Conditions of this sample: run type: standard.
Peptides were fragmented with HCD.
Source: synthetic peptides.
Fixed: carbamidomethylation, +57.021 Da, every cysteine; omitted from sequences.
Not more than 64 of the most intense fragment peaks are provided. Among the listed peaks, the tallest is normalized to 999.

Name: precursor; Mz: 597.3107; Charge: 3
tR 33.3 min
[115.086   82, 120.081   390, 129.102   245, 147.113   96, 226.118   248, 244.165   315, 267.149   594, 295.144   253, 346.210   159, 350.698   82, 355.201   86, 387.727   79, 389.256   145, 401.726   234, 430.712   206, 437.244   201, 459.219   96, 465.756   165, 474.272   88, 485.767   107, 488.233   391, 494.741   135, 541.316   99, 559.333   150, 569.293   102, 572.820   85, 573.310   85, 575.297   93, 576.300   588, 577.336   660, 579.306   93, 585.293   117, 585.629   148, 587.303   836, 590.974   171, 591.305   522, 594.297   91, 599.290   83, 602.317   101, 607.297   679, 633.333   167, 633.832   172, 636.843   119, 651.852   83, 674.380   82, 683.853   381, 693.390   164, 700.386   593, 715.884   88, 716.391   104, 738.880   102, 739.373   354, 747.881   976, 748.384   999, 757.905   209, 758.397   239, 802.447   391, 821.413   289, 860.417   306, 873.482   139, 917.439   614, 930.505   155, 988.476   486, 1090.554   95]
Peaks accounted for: {"120.081": "imm(F)", "129.102": "y1-H2O", "147.113": "y1", "226.118": "internal PQ", "244.165": "y2", "350.698": "y6++", "355.201": "y3-H2O", "389.256": "b3", "401.726": "b7++", "430.712": "y7++", "437.244": "b8++", "459.219": "y8++", "465.756": "b9++", "488.233": "y4", "494.741": "y9++", "569.293": "y5-H2O", "577.336": "b5", "587.303": "y5", "591.305": "p-H2O+++", "602.317": "b11++", "607.297": "y11++", "651.852": "b12++", "674.380": "b6", "700.386": "y6", "802.447": "b7", "860.417": "y7", "873.482": "b8", "917.439": "y8", "930.505": "b9", "988.476": "y9"}
Putative peptide: KFLSTPQAGCLVDEPK 0.99
Molecular formula: C79H128N20O25S
Precursor error: +1.3 ppm
Matched intensity: 54%
Bonds covered: 11 of 15
Observed mass: 1788.910 Da
Stretches of unproven order: K1-L3, S4-T5, D13-E14